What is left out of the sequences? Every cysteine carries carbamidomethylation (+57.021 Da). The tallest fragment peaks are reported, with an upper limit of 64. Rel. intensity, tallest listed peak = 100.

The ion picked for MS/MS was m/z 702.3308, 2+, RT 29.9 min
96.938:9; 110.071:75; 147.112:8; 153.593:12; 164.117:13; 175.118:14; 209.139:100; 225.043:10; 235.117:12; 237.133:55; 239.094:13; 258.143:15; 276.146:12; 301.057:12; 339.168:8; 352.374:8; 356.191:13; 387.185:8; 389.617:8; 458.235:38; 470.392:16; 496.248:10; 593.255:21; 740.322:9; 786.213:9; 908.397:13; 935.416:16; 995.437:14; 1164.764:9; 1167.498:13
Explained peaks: 147.11 (y1+ +K), 593.26 (y5+), 740.32 (y6+ +F), 995.44 (y9+ +SPA), 237.13 (b2+ +HV), 496.25 (b5+ +TAS), 258.14 (y2-H2O+), 387.19 (y3-H2O+), 209.14 (a2+), 110.07 (H immonium)
Peptide: HVTASPAFGMEEK
Chance of being right: 0.99
Calculated monoisotopic mass: 1402.6551 Da | Precursor error: -5.7 ppm | Explained intensity: 55% | Bond coverage: 6 of 12 | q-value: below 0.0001 | Source protein: ATP synthase subunit delta (atpH, A0A0K2G789) | Protein positions: 64-76 | Taxon: Nitrospira moscoviensis | Neutral mass: 1402.647 Da

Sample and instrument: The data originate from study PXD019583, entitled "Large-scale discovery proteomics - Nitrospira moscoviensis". This sample is of Nitrospira moscoviensis origin. Sample conditions: run type: fraction series; strain: M-1; genome: NZ_CP011801.1; material: cells; medium: NOB mineral salts medium with nitrite; setting: membrane bioreactor, steady state; extract: soluble protein fraction, high pH reversed-phase fractionated; fraction: high pH fraction 8. The sample was digested using trypsin. The instrument was Q Exactive.